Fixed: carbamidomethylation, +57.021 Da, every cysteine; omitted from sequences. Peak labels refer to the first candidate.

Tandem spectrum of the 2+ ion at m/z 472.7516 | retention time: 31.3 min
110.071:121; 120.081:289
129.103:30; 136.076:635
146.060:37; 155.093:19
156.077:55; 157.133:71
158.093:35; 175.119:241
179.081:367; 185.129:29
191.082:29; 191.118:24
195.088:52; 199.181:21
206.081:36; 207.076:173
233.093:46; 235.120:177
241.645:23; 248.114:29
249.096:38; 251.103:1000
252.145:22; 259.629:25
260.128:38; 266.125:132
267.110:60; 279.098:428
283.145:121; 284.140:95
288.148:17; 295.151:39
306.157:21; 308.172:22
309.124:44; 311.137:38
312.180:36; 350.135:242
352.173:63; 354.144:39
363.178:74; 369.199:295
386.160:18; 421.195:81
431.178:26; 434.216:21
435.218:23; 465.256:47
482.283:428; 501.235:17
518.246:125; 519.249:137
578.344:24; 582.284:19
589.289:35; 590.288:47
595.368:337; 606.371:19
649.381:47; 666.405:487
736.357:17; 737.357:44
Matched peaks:
ion	m/z
y1 +R	175.119
y2 +H	312.180
y3 +G	369.199
y4 +L	482.283
y4++	241.645
y5 +L	595.368
y6 +A	666.405
b2 +DY	279.098
b3 +A	350.135
y1-NH3	158.093
y2-NH3	295.151
y3-NH3	352.173
y4-NH3	465.256
y5-NH3	578.344
y6-NH3	649.381
a2	251.103
int AL-CO	157.133
int AL	185.129
int GH	195.088
int LGH	308.172
imm(H)	110.071
imm(Y)	136.076
ID: DYALLGHR (0.99)
Modified residues: none; Formula: C42H65N13O12; Calculated mass: 943.4876 Da; Error: +1.1 ppm; Share of listed intensity explained: 63%; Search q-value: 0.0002; Protein: N-acetylmuramoyl-L-alanine amidase (PGLYRP2, Q96PD5); Position in protein: 516-523; Protein's organism: Homo sapiens; Observed mass: 943.489 Da

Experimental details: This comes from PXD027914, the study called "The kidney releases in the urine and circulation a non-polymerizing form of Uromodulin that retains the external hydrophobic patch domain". organism=Homo sapiens. Protease for the digest: trypsin. Fragmentation = HCD.